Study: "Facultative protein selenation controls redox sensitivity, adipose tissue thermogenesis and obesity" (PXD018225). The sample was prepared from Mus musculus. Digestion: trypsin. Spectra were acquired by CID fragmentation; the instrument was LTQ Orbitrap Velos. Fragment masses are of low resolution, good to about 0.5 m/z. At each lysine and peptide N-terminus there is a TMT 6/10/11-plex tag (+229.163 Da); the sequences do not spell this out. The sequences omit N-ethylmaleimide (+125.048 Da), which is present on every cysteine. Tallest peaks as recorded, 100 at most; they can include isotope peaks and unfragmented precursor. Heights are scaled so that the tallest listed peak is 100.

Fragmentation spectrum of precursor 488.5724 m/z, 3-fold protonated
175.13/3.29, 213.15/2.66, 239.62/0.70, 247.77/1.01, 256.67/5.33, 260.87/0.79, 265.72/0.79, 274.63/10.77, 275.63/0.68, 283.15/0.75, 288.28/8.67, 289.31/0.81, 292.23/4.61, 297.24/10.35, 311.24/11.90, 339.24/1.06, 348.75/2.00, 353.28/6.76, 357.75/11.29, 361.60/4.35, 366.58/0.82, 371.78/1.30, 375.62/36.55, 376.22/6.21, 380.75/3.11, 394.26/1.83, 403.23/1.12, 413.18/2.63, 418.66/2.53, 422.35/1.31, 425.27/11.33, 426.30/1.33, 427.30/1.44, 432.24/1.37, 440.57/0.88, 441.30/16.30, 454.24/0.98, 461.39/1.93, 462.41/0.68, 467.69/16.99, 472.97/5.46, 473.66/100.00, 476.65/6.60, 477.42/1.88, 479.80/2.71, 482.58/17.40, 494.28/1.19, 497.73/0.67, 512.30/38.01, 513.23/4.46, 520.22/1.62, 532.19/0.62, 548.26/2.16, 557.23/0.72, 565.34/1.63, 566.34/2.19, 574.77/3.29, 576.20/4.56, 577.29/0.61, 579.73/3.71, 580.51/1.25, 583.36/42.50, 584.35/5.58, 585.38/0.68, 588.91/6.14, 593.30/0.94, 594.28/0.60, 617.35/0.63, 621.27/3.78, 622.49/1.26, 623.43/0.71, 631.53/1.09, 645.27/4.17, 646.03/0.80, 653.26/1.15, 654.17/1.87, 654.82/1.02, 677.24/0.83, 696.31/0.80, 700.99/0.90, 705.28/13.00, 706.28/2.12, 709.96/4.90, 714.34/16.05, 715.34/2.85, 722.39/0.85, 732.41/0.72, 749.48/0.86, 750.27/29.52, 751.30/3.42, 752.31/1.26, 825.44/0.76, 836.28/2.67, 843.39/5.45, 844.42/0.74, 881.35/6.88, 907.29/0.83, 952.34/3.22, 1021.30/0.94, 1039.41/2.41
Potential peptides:
  CYEMASHLR | 99%
PTMs: only the fixed ones; Calculated monoisotopic mass: 1462.6900 Da; Explained intensity: 58%; Bonds covered: 7 of 8; Protein match: Profilin-1 (Pfn1, P62962); Position in protein: 128-136; Species: Mus musculus; Precursor neutral mass: 1462.695 Da; Residues the ladder does not order: C1-Y2
Peak assignments: 175.13 y(1), 288.28 y(2), 425.27 y(3), 213.15 y(3)++, 512.30 y(4), 256.67 y(4)++, 583.36 y(5), 292.23 y(5)++, 714.34 y(6), 357.75 y(6)++, 843.39 y(7), 621.27 b(2), 311.24 b(2)++, 750.27 b(3), 375.62 b(3)++, 881.35 b(4), 441.30 b(4)++, 952.34 b(5), 476.65 b(5)++, 1039.41 b(6), 588.91 b(7)++, 645.27 b(8)++, 566.34 y(5)-NH3, 467.69 b(5)-H2O++, 579.73 b(7)-H2O++, 482.58 precursor-H2O+++, 426.30 y(3) iso1, 513.23 y(4) iso1, 584.35 y(5) iso1, 715.34 y(6) iso1, 751.30 b(3) iso1, 844.42 y(7) iso1